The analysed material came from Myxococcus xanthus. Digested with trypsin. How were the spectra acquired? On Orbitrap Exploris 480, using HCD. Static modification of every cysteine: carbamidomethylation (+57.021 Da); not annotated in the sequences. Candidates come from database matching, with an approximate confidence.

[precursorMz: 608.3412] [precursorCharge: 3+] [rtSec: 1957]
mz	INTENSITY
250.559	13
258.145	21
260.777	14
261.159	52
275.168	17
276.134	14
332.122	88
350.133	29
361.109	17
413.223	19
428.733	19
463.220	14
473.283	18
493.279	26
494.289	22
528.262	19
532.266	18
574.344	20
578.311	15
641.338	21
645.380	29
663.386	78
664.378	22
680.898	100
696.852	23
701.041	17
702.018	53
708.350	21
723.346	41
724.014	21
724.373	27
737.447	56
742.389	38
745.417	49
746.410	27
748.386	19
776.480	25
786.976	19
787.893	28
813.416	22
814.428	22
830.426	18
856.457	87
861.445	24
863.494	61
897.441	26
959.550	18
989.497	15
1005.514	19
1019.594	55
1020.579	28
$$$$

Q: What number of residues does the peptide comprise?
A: It has 18 residues.

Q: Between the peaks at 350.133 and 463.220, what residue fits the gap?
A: Spacing 113.087 -> leucine or isoleucine (L/I), residue mass 113.084.

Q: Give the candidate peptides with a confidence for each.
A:
1. DSFLAAAKGVSLGIAFQK, probability 0.99

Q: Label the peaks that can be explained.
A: 275.168 = y2, 493.279 = y4, 663.386 = y6, 776.480 = y7, 863.494 = y8, 1019.594 = y10, 574.344 = y11^2, 645.380 = y13^2, 680.898 = y14^2, 737.447 = y15^2, 350.133 = b3, 463.220 = b4, 861.445 = b9, 258.145 = y2-NH3, 473.283 = y9-NH3^2, 332.122 = b3-H2O, 830.426 = b17-NH3^2, 261.159 = FL internal, 276.134 = FQ internal

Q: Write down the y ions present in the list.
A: y2, y4, y6, y7, y8, y10, y11, y13, y14 and y15.

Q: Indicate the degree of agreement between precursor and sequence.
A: The deviation from the calculated m/z of 608.3402 is +1.6 ppm.